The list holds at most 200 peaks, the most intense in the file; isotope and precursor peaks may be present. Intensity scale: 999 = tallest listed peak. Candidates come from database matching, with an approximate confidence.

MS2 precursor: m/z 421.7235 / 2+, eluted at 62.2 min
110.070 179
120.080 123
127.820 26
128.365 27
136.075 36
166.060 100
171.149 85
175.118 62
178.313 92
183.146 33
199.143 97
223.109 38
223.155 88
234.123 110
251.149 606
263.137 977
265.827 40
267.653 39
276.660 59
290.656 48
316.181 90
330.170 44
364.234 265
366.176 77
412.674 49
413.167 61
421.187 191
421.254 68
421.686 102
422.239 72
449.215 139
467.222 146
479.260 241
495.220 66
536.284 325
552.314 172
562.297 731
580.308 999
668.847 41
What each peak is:
- y2+, 263.14
- b2+, 251.15
- b3+, 364.23
- b4+, 479.26
- b5+, 580.31
- b5++, 290.66
- b5-H2O+, 562.30
- a2+, 223.16
- a5+, 552.31
- internal HLD, 366.18
- internal HLDT, 467.22
- immonium H, 110.07
- immonium F, 120.08
Top hit: IHLDTPF (probable)
Modifications: none; Error: -1.1 ppm; Intensity explained: 69%; Bonds covered: 4 of 6; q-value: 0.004; Neutral mass: 841.432 Da

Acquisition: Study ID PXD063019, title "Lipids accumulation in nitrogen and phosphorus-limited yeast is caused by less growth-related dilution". Organisms in this study: Yarrowia lipolytica and Rhodotorula toruloides. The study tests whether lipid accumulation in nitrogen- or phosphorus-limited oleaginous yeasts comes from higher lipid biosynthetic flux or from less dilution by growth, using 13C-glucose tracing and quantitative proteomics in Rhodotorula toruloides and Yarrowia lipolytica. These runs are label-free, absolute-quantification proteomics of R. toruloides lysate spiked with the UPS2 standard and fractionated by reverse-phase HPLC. Sample details: strain: IFO0880; material: cells; method: label-free data-dependent acquisition, Orbitrap Fusion Lumos. The digest was prepared with trypsin. The technique used to fragment the peptides was HCD.